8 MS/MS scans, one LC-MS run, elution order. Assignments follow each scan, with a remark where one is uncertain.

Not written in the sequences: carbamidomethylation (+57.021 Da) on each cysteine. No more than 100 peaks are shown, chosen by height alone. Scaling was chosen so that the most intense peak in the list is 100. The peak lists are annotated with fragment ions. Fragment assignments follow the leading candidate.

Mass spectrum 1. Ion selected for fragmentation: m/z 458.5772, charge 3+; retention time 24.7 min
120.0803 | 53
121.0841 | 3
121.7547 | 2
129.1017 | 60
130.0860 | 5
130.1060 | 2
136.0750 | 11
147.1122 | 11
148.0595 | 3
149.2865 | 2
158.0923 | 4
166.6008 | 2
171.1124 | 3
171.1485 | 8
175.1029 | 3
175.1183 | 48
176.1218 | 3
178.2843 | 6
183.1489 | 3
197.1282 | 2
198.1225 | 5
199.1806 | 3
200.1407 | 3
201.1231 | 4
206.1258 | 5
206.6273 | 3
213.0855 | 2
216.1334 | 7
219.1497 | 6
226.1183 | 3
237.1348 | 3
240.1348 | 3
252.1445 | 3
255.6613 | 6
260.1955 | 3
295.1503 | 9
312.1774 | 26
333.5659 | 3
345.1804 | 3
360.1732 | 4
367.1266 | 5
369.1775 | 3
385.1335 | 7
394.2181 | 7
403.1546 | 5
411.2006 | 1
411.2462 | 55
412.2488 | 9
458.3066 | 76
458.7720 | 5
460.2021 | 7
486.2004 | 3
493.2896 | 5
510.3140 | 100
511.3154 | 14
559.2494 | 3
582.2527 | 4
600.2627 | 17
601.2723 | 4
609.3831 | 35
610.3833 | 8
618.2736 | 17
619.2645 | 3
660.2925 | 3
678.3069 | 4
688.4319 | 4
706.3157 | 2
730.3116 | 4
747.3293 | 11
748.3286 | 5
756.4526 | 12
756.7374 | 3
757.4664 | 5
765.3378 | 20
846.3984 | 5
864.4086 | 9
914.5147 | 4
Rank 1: no peptide assigned
Observed mass: 1372.710 Da

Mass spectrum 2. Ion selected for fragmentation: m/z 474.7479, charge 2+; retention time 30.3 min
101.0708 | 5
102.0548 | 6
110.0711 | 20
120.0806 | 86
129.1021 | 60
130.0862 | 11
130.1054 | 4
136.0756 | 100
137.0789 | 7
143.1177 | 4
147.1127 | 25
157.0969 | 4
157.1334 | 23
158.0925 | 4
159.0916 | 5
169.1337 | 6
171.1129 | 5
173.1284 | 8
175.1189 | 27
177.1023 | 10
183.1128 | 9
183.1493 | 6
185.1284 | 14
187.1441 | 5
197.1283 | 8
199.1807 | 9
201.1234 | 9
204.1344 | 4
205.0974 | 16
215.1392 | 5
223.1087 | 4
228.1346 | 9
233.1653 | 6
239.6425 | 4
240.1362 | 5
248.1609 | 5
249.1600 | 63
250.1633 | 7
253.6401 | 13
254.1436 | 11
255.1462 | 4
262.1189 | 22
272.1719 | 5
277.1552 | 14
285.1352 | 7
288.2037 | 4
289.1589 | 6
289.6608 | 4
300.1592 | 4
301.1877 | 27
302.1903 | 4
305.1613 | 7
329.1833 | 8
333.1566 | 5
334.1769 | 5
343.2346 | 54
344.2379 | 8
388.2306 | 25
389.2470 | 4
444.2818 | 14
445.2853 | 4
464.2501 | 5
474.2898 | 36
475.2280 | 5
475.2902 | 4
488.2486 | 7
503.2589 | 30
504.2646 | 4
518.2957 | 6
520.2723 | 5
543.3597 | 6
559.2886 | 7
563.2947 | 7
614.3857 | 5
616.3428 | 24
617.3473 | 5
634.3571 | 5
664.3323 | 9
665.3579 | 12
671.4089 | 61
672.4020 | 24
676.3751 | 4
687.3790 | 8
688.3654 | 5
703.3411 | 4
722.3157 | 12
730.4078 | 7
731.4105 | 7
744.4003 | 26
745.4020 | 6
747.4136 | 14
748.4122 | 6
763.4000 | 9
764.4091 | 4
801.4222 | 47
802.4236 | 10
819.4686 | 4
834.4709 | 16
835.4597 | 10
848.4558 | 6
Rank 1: no reliable match
Observed mass: 947.481 Da

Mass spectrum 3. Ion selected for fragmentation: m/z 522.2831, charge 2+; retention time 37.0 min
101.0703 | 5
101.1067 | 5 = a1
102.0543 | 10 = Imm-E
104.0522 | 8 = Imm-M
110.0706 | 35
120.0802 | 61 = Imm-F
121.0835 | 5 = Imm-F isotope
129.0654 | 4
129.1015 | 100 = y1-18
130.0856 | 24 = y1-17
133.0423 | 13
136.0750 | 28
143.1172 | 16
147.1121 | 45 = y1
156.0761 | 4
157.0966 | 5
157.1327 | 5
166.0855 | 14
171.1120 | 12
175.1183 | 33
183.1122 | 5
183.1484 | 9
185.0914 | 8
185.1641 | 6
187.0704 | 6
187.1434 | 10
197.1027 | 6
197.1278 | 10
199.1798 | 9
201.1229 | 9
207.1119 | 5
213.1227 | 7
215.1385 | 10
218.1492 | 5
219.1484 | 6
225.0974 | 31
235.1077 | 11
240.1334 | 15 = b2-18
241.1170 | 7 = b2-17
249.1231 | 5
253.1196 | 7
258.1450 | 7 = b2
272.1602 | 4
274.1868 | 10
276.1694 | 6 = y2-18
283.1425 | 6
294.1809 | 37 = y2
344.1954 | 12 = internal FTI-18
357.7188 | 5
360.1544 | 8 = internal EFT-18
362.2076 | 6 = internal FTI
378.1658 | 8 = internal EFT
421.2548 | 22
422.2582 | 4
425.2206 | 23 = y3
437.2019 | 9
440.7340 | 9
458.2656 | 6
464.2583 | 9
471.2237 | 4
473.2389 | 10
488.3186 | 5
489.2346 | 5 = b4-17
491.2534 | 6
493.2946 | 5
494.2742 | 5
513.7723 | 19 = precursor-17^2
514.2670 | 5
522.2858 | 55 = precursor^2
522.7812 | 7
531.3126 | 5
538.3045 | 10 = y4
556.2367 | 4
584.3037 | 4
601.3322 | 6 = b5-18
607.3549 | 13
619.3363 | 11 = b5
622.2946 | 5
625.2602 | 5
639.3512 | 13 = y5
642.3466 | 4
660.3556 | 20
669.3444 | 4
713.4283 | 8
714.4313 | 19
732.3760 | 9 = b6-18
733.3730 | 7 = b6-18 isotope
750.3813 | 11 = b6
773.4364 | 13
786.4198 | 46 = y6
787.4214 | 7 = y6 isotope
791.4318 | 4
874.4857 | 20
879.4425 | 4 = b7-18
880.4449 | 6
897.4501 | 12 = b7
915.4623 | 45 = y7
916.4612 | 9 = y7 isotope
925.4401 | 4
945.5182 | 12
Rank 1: KEFTIMFK
P(correct): 99%
Modified residues: none
Formula: C50H78N10O12S
Observed mass: 1042.552 Da

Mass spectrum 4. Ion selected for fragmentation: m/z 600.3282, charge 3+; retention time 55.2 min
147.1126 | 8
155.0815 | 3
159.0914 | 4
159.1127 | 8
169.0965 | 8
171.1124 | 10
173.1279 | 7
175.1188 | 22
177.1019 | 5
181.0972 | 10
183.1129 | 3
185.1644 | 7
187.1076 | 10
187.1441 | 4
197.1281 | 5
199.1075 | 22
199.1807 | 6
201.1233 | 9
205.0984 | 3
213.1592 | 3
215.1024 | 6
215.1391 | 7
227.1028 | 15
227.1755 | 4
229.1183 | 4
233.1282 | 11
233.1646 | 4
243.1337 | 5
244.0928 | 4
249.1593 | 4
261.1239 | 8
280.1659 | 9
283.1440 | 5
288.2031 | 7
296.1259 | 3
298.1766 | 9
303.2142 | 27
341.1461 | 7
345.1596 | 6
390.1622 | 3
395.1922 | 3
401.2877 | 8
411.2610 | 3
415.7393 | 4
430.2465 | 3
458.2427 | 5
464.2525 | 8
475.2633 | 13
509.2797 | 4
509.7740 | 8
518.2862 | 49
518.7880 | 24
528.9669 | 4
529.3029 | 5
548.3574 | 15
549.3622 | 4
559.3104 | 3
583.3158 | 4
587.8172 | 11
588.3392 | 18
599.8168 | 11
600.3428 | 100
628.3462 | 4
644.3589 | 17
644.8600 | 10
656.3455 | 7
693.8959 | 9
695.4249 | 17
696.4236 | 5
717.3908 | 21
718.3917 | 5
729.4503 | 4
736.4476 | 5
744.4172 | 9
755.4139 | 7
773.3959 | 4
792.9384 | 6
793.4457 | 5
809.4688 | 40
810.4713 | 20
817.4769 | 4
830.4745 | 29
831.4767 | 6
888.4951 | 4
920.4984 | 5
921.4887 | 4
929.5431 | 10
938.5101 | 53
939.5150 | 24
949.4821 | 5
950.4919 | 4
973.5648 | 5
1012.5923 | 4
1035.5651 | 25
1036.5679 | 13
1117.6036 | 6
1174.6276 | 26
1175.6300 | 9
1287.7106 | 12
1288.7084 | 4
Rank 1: none found
Observed mass: 1797.963 Da

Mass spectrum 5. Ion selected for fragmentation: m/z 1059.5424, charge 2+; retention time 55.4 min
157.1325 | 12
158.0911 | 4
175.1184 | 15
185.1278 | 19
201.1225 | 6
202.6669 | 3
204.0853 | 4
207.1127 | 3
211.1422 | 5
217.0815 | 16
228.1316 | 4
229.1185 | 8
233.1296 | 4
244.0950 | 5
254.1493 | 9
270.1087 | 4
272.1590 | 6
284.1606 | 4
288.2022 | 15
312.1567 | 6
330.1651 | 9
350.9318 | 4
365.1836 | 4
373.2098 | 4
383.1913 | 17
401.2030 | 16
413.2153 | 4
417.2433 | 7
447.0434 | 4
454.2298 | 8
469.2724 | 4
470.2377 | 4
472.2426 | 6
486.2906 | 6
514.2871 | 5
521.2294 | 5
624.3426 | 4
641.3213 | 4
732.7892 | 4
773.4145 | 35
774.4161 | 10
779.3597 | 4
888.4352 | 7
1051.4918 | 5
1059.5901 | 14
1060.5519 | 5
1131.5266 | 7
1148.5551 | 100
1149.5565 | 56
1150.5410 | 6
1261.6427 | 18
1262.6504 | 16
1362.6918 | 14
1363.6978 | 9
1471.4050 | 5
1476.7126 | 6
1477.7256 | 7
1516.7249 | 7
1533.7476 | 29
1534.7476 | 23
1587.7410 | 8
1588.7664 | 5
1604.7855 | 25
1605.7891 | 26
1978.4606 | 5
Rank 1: no reliable match
Observed mass: 2117.070 Da

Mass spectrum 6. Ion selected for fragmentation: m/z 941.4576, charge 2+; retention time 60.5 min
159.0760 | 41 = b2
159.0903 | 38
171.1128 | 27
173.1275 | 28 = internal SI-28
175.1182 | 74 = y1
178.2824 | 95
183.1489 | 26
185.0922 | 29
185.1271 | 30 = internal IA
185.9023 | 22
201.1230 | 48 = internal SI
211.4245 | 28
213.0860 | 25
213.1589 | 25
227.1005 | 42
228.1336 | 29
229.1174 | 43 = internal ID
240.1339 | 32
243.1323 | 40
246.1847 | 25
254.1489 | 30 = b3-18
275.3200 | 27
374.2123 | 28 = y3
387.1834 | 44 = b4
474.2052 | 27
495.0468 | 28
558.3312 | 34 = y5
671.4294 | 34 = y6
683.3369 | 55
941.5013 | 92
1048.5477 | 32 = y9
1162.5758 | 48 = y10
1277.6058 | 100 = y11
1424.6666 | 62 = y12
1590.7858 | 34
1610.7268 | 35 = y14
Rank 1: ASIDAFDNFDN(+0.98)IALAQR
P(correct): 85%
Other contenders: ASIDAFDN(+0.98)FDNIALAQR (5%)
Positional isomers that this scan does not fully resolve.
Modified residues: deamidation on N11
Formula: C82H124N22O29
Observed mass: 1880.901 Da

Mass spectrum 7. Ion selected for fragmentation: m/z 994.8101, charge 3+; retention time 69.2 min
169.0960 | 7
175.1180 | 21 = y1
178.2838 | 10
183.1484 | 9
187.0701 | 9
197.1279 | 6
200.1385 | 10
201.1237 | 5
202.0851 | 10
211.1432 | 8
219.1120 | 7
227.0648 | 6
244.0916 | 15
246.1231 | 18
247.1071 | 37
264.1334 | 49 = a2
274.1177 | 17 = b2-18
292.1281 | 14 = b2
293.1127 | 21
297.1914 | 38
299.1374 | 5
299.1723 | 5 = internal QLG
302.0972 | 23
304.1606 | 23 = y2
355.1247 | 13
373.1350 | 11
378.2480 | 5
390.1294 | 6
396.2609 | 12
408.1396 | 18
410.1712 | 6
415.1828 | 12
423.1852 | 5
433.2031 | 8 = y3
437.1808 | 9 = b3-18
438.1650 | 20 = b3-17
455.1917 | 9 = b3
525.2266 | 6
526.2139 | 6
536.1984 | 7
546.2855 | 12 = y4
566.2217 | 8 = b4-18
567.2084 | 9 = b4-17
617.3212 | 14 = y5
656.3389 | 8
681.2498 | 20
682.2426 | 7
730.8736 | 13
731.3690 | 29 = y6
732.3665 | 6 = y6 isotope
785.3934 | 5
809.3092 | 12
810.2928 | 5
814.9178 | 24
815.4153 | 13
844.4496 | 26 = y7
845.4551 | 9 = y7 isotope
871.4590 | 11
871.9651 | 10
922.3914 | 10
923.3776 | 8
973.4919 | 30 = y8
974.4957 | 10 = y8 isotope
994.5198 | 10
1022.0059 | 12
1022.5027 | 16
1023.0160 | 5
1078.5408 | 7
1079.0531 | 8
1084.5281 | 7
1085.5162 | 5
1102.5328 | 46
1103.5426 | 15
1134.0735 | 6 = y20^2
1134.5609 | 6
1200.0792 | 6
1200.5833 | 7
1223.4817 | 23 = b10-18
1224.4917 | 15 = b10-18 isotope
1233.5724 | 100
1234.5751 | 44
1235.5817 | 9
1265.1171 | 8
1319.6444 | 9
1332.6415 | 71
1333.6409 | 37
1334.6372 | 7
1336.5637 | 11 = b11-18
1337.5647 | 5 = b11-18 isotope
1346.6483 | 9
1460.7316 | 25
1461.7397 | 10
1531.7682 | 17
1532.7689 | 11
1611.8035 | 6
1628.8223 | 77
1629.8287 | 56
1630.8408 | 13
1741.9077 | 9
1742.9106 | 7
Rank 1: QYYEEQLGDDLPNAVRDELNALEER isolated at M+3
P(correct): 90%
Modified residues: none
Formula: C127H195N35O48
Observed mass: 2981.408 Da (M+3 peak)

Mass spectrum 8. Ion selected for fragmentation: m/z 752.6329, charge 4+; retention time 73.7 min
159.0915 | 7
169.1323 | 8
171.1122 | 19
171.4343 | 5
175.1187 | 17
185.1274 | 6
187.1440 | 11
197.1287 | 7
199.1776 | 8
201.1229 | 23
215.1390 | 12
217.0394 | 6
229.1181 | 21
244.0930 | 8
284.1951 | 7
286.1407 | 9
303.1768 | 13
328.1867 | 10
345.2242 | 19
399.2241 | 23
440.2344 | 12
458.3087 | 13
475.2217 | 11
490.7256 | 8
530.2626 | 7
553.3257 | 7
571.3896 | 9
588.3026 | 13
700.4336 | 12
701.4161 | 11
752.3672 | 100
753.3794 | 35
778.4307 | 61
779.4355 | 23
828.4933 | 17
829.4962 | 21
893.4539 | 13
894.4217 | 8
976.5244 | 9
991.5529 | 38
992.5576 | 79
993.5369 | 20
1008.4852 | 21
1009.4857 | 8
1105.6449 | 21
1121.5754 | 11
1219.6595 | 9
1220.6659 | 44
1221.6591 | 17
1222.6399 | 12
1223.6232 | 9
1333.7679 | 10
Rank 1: unidentified
Observed mass: 3006.502 Da

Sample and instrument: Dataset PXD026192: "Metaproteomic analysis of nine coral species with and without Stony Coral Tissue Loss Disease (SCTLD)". Recorded for this sample: organism: Dichocoenia stokesii; material: coral nubbin (tissue with skeleton). Proteolysis was carried out with trypsin. Instrument | Orbitrap Fusion Lumos.